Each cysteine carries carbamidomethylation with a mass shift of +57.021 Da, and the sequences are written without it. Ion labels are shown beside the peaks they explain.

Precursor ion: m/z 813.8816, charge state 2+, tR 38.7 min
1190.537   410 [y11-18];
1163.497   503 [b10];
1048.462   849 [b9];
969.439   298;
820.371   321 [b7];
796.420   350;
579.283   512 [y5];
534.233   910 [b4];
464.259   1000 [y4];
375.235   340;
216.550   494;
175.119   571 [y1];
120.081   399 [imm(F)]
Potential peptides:
#1 FRDDQSALDDAFAR: 0.90
Mods: none | Elemental formula: C69H103N21O25 | Calculated monoisotopic mass: 1625.7434 Da | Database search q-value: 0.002

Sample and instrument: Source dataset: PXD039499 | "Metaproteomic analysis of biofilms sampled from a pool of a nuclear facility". Enzyme used for proteolysis: trypsin. The mass spectrometer used for acquisition was Q Exactive HF.